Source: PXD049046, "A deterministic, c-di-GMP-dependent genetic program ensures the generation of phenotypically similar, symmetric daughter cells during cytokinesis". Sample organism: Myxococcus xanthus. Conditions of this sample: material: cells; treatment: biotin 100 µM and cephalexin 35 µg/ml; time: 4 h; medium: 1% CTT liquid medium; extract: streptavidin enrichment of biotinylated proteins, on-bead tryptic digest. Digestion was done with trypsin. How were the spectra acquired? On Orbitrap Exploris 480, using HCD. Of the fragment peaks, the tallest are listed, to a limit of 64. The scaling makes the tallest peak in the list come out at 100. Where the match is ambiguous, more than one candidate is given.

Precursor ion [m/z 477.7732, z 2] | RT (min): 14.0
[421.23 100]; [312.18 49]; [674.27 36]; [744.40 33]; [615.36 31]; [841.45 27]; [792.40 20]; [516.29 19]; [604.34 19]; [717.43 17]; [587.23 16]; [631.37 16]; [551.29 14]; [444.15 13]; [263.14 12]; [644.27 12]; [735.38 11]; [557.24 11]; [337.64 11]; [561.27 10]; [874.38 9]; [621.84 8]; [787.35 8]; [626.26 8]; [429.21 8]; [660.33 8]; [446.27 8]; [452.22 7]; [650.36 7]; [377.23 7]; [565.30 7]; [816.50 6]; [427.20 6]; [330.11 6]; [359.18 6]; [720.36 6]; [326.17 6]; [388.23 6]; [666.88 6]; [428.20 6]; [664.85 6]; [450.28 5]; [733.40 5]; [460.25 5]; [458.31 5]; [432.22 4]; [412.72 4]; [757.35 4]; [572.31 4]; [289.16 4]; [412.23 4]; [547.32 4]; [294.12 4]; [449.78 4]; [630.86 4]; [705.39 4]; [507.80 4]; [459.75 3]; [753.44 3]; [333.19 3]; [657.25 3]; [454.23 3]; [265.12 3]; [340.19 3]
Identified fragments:
- y2, 289.16
- internal PEV, 326.17
- b3, 340.19
- y3, 388.23
- y7-18^2+, 412.23
- y7^2+, 421.23
- internal PEVQ, 454.23
- y4, 516.29
- y5, 615.36
- y6, 744.40
- y7, 841.45
Potential peptides:
1) IPEVQVNR (firm, 99%)
Modifications: none; Formula: C41H71N13O13; Explained intensity: 33%; Backbone bonds with an ion: 6 of 7; Precursor neutral mass: 953.532 Da; Stretches of unproven order: N7-R8
Likely interfering peptide: YGMGTAISR, charge 2, m/z 478.24; its peaks: y4 446.27, y5 547.32, y6 604.34, y7 735.38, y8 792.40